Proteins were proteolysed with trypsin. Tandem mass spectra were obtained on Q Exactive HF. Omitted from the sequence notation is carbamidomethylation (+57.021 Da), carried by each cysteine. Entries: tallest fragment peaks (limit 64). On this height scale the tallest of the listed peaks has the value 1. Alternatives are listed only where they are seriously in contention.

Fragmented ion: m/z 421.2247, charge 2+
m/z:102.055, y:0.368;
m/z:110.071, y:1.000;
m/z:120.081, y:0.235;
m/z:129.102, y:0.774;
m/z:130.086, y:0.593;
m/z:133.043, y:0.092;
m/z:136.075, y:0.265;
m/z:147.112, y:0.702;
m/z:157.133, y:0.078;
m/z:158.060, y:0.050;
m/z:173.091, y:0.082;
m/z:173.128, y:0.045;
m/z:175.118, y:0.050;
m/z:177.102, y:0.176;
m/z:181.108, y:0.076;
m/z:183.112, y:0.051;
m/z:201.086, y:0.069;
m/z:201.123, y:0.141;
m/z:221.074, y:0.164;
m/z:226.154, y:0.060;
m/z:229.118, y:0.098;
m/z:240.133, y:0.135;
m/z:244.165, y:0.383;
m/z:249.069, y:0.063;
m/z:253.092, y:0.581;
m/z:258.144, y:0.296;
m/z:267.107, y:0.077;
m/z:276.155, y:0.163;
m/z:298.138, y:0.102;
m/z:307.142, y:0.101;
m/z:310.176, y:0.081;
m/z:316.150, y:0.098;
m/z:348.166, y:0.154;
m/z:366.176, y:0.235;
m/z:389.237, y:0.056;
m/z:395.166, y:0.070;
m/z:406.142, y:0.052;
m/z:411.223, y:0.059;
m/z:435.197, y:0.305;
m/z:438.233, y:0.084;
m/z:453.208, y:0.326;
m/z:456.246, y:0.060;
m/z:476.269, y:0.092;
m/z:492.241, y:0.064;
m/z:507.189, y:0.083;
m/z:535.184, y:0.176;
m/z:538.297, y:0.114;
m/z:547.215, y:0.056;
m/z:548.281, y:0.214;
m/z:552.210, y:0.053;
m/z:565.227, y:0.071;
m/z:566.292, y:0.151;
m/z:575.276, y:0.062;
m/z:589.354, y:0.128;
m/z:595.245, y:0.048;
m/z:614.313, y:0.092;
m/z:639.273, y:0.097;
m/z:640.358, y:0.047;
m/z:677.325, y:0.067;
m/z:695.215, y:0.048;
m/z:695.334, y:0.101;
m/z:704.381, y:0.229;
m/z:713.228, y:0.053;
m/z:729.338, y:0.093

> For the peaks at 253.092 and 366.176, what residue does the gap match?
The step is 113.084; leucine or isoleucine (L/I) has residue mass 113.084 and matches it.

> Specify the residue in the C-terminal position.
K, lysine.

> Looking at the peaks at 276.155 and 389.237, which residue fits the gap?
Gap of 113.082 observed, consistent with residue mass 113.084 for leucine or isoleucine (L/I).

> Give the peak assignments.
102.06 (immonium E); 110.07 (immonium H); 129.10 (y1-H2O); 130.09 (y1-NH3); 147.11 (y1); 173.13 (IS-CO internal); 183.11 (IS-H2O internal); 201.12 (IS internal); 253.09 (b2); 258.14 (y2-H2O); 276.16 (y2); 366.18 (b3); 389.24 (y3); 435.20 (b4-H2O); 453.21 (b4); 476.27 (y4); 538.30 (a5); 548.28 (b5-H2O); 566.29 (b5); 589.35 (y5); 677.33 (b6-H2O); 695.33 (b6); 704.38 (y6)

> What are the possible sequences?
HDISIEK
Estimated probability: 0.99
Likely also present: IDSAPDPK, 2+, precursor 421.72. Ions: 229.12 (b2); 244.17 (y2); 316.15 (b3); 456.25 (y4); 614.31 (y6); 729.34 (y7)